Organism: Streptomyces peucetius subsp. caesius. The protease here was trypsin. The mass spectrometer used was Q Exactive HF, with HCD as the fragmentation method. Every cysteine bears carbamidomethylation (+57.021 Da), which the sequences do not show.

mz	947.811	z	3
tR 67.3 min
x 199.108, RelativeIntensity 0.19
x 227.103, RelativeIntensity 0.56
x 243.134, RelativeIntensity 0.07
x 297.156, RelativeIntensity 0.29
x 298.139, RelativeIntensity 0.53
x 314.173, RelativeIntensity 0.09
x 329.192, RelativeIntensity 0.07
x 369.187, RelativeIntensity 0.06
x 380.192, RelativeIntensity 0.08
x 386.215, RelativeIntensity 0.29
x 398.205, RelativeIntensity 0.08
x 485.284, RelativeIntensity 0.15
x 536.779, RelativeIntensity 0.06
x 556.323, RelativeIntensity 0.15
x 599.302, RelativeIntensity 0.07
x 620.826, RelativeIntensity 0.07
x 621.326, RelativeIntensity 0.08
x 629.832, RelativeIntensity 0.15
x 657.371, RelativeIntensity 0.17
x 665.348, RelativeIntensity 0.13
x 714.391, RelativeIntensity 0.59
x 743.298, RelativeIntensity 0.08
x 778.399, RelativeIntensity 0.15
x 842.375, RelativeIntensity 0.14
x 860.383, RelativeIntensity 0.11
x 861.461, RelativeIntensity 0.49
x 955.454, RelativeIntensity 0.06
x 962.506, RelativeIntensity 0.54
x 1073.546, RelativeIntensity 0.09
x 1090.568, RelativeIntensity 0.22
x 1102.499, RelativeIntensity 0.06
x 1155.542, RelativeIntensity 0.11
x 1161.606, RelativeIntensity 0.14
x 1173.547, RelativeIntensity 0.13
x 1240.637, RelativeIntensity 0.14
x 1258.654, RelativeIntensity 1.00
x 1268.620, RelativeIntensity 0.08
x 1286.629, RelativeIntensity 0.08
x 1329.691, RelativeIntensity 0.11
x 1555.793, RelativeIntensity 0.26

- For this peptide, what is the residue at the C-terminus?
  Arginine, written R.

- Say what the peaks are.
  329.192 = y3, 386.215 = y4, 485.284 = y5, 556.323 = y6, 657.371 = y7, 714.391 = y8, 861.461 = y9, 962.506 = y10, 1090.568 = y11, 1161.606 = y12, 1258.654 = y13, 629.832 = y13^2, 1329.691 = y14, 665.348 = y14^2, 1555.793 = y16, 778.399 = y16^2, 860.383 = b9, 1102.499 = b11, 1173.547 = b12, 1286.629 = b13, 369.187 = y4-17, 1073.546 = y11-17, 536.779 = y11-18^2, 1240.637 = y13-18, 620.826 = y13-18^2, 621.326 = y13-17^2, 743.298 = b8-18, 842.375 = b9-18, 955.454 = b10-18, 1155.542 = b12-18, 1268.620 = b13-18, 199.108 = int(PE-28), 227.103 = int(PE), 243.134 = int(LE), 297.156 = int(PAQ), 298.139 = int(PEA), 314.173 = int(LEA), 398.205 = int(PAQT)

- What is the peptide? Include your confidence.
  GTGDMLDAVLEALPEAPAQTFGTAVGGPR (confident)

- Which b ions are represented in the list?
  b9, b11, b12 and b13.

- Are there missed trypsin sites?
  The peptide contains none.

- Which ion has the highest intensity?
  The ion y13 gives the peak at m/z 1258.654; it corresponds to the last 13 residues (PAQTFGTAVGGPR), charge 1+.

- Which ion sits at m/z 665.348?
  For m/z 665.348, the assignment is y14^2: the last 14 residues (APAQTFGTAVGGPR), charge 2+.